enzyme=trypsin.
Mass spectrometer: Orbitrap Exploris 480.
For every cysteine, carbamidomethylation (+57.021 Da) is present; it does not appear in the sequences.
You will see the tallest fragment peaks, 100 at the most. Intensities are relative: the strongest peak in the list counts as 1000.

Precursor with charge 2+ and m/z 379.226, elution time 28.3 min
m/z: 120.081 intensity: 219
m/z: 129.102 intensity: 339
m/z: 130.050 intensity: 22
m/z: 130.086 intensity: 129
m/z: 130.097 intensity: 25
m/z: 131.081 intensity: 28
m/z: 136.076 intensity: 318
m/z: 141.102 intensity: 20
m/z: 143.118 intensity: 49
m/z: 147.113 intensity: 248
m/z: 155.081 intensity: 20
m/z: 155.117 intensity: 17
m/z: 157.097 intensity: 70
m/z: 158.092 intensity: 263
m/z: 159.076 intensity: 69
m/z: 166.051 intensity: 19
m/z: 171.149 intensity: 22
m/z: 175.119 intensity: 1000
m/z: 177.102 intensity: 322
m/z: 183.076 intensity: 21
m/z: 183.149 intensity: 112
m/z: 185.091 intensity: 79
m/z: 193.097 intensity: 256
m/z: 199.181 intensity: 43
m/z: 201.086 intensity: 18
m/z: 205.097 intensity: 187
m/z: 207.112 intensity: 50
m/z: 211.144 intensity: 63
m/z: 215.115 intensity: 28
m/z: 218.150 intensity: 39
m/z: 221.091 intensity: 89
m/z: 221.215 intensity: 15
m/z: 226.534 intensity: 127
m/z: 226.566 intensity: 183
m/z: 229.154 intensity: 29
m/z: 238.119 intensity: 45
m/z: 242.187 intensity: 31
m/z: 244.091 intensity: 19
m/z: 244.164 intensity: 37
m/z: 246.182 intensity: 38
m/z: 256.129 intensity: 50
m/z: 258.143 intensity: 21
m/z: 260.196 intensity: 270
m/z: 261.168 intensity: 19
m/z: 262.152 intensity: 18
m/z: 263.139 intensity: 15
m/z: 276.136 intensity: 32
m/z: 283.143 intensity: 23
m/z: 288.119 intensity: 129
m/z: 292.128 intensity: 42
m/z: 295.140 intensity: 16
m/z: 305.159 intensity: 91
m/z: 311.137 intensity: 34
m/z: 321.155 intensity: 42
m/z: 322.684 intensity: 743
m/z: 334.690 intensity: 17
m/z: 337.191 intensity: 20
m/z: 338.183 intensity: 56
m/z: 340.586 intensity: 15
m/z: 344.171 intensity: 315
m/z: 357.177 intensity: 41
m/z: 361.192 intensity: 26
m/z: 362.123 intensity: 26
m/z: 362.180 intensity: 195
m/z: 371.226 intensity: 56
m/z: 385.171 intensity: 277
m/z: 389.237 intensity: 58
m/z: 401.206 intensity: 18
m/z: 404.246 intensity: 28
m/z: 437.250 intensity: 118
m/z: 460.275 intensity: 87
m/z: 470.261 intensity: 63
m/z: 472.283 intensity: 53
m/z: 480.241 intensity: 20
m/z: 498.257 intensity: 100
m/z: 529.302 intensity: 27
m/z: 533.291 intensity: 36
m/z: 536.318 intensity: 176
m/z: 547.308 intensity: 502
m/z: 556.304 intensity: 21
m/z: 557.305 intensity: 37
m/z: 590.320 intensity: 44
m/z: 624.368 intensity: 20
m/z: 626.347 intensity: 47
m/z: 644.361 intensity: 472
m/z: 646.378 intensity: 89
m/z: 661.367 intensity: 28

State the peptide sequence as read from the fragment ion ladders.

The precursor at m/z 379.226, charge 2+, has a neutral mass of 756.437 Da.

y series (read from the C-terminus; start 19.018, water plus a proton):
y1 147.113: +128.095 = K
y2 260.196: +113.083 = L/I
y3 389.237: +129.041 = E
y4 460.275: +71.038 = A
y5 547.308: +87.033 = S
y6 644.361: +97.053 = P
Delta mass, final y ion to intact peptide (MH+): 113.08 = L/I

b ions in order from the N-terminus, measured from a proton (1.007):
b2 211.144: +210.137 = a gap that may be L/I + P (this step gives no order)
b(n) 498.257: +287.113 = a gap that may be T + W (this step gives no order)
The last b ion falls 241.18 short of MH+ minus water, which corresponds to a gap that may be K + L/I (this step gives no order)

We match the spectrum to LPSAELK, calculated mass 756.438 Da. The steps do not tell L from I, so the letters chosen there are not shown by the ladders.

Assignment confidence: very strong, 99%
Identified fragments:
129.10,y1-H2O
130.09,y1-NH3
147.11,y1
183.15,a2
211.14,b2
238.12,int(PSA-H2O)
242.19,y2-H2O
256.13,int(PSA)
260.20,y2
288.12,int(SAE)
322.68,y6++
371.23,y3-H2O
385.17,int(PSAE)
389.24,y3
401.21,int(SAEL)
460.28,y4
470.26,a5
480.24,b5-H2O
498.26,b5
529.30,y5-H2O
547.31,y5
626.35,y6-H2O
644.36,y6